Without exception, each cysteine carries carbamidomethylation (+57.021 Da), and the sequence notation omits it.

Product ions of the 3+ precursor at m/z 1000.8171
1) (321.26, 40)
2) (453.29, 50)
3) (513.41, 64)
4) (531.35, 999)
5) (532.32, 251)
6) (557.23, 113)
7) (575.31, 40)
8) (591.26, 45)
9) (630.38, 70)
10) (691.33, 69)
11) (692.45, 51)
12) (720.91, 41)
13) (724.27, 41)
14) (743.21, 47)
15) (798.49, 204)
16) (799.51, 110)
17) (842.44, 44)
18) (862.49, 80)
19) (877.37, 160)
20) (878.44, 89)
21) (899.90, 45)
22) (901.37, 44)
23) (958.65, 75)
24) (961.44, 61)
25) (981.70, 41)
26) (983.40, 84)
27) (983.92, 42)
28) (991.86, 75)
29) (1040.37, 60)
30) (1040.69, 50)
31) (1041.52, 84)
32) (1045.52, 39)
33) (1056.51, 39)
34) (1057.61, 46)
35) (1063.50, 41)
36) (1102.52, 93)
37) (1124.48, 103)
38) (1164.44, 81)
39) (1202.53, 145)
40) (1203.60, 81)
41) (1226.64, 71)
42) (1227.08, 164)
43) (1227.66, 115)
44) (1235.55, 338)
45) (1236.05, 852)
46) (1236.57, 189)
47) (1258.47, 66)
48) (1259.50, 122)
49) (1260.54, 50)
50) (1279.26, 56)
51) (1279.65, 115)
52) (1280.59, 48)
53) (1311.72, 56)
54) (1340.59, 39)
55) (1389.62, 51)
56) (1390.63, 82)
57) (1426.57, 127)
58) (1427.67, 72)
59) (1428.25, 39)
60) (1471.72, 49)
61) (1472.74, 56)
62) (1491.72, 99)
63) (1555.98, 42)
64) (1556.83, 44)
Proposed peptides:
1) QIDIDEGKVDVVEMNLDECPAVPLSSK [highly likely, 90%]
Modifications: only the fixed ones | Chemical formula: C127H210N32O47S2 | Monoisotopic mass: 2999.4468 Da | Bond coverage: 8 of 26 | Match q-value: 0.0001 | Residues whose order the peaks leave open: Q1-V12, M14-L16, D17-E18, P20-A21, P23-L24, S25-K27
Labelled peaks: y3 321.26; b4-NH3 453.29; y5-H2O 513.41; y5 531.35; y5 M+1 532.32; b10²⁺ or a5 557.23; y6 630.38; b13²⁺ 720.91; y8 798.49; y8 M+1 799.51; b16²⁺ 899.90; y9 958.65; y11 1202.53; y11 M+1 1203.60; b22-H2O²⁺ 1226.64; b22²⁺ 1236.05; b12 1311.72; b24²⁺ 1340.59

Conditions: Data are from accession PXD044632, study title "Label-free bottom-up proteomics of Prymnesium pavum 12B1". Sample from Prymnesium parvum. Sample details: strain: 12B1; material: lyophilized cell pellet; extract: tryptic peptides (urea/SDS lysate). Protease: trypsin. Mass spectrometer Orbitrap Fusion, fragmentation CID. Fragments were measured at unit resolution, so match them within 0.5 m/z.